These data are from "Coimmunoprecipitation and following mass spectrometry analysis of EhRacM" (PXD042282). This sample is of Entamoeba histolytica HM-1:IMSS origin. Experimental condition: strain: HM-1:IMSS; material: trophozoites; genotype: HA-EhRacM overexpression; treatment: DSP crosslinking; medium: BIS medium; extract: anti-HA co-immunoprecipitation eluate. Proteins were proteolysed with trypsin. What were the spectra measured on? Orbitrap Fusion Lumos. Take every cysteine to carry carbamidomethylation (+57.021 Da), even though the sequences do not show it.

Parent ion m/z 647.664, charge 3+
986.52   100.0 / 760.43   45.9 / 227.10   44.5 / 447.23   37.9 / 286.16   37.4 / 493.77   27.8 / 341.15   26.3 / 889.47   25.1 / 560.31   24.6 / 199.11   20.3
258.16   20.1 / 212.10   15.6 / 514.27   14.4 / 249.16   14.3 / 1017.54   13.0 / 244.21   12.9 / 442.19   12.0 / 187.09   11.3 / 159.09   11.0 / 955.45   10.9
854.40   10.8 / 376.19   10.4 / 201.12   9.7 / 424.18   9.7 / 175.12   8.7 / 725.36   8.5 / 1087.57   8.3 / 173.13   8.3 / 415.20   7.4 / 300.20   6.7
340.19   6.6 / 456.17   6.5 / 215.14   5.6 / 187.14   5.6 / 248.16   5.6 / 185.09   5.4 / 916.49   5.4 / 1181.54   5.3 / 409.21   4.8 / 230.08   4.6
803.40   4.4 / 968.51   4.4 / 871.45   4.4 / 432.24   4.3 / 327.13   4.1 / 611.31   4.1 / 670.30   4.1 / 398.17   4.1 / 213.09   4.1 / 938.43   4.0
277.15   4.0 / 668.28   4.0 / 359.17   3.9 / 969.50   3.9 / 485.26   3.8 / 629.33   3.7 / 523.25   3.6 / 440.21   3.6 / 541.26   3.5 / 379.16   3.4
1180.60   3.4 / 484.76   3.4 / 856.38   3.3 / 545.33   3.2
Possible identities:
- VWLDPNETPEISLANSR: 0.99
Modified residues: none
Chemical formula: C85H133N23O29
Monoisotopic mass: 1939.9640 Da
Explained intensity: 80%
Cleavages seen: 12 of 16
Order not shown by the fragments: V1-W2, L3-D4, I11-S12, N15-S16
Identified fragments:
986.52: y9
760.43: y7
227.10: internal PE
447.23: y4
286.16: b2
493.77: y9²⁺
341.15: internal PNE
889.47: y8
560.31: y5
199.11: internal TP
258.16: a2
212.10: internal PN
514.27: b4
442.19: internal PNET
159.09: Imm-W
955.45: b8
854.40: b7
376.19: y3
201.12: internal IS
175.12: y1
725.36: b6
1087.57: y10
173.13: internal IS-CO
415.20: internal WLD
340.19: internal PEI
456.17: internal DPNE
185.09: internal DP-CO
1181.54: b10
327.13: internal DPN
611.31: b5
213.09: internal DP
938.43: b8-NH3
359.17: y3-NH3
969.50: y9-NH3
485.26: y9-NH3²⁺
629.33: y6-H2O
440.21: internal LDPN
484.76: y9-H2O²⁺